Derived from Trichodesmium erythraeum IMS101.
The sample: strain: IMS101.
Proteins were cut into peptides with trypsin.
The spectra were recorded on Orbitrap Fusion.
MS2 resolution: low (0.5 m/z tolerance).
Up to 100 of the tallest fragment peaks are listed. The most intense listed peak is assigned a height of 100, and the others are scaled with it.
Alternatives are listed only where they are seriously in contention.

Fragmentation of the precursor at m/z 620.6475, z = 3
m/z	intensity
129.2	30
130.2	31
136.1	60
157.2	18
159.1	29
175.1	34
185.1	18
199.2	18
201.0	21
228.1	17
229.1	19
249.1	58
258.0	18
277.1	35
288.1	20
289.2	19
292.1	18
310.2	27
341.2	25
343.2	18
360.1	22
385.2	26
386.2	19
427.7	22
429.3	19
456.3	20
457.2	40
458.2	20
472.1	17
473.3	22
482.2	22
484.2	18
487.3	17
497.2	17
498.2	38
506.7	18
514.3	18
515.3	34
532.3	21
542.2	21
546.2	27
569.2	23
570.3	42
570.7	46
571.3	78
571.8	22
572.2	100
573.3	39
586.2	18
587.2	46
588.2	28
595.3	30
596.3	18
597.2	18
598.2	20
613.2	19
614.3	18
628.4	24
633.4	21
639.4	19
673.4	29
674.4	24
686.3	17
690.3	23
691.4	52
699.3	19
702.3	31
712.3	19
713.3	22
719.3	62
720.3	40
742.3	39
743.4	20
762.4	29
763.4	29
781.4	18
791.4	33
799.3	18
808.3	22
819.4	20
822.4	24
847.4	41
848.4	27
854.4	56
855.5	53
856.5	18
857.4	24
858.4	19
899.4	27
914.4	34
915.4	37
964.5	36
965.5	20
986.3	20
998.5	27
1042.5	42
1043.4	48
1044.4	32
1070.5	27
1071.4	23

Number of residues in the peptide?
17 residues in total.

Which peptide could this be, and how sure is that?
- RGLSTGFAGVDNDLFYK (99%)

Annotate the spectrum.
136.1 [imm. Y], 292.1 [y2-H2O], 310.2 [y2], 343.2 [y5^2+], 360.1 [b7^2+], 457.2 [y3], 487.3 [a5], 497.2 [b5-H2O], 498.2 [b5-NH3 or y8-H2O^2+], 515.3 [b5], 570.3 [y4], 571.3 [y10^2+], 572.2 [b6], 573.3 [b6 iso1], 673.4 [y12^2+], 702.3 [b14^2+], 719.3 [b7], 781.4 [y6-H2O], 799.3 [y6], 847.4 [b9], 848.4 [b9 iso1], 857.4 [b16^2+], 914.4 [y7], 1070.5 [y9], 1071.4 [y9 iso1]

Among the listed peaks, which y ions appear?
y2, y3, y4, y5, y6, y7, y9, y10 and y12.